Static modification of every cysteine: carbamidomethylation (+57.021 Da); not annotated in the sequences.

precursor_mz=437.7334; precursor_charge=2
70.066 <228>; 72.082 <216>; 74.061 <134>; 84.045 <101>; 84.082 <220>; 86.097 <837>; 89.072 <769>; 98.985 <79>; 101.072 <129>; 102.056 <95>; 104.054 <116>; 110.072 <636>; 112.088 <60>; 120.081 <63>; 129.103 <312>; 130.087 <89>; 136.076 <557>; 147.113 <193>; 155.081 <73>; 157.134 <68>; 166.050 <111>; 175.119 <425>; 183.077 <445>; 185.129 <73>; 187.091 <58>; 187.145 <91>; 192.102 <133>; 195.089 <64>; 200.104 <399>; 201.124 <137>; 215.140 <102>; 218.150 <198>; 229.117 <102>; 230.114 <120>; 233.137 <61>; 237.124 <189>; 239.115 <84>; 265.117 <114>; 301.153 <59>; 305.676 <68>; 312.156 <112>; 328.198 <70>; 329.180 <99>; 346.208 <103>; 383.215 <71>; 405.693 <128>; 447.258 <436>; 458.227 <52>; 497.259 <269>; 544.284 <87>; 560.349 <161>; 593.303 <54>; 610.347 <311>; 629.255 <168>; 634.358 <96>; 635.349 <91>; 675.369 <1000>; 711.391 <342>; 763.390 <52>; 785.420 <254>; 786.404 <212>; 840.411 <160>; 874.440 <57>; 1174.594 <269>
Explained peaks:
y1	147.113
y2	218.150
y3	346.208
y4	447.258
y6	675.369
b2	200.104
y1-H2O	129.103
y1-NH3	130.087
y2-NH3	201.124
y3-H2O	328.198
y3-NH3	329.180
y7-H2O	785.420
y7-NH3	786.404
b2-NH3	183.077
int TQA	301.153
int QDIT	458.227
imm(T)	74.061
imm(Q-NH3)	84.045
imm(K-NH3)	84.082
imm(L/I)	86.097
imm(Q)	101.072
Sequence: AQDITQAK
Confidence in the match: very high, 99%
Competing matches: none
Modifications: none
Precursor mass error: -3.8 ppm
Share of listed intensity explained: 43%
Backbone bonds with an ion: 5 of 7
Precursor neutral mass: 873.452 Da
Order not fixed by the main ion series: A1-Q2, D3-I4

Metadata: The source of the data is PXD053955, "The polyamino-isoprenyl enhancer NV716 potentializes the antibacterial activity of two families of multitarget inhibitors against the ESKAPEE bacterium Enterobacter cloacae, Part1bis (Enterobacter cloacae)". The sample derives from Enterobacter cloacae. The protease used was trypsin. The mass spectrometer was Q Exactive Plus. The software merged each recognised isotope cluster into one peak at charge 1.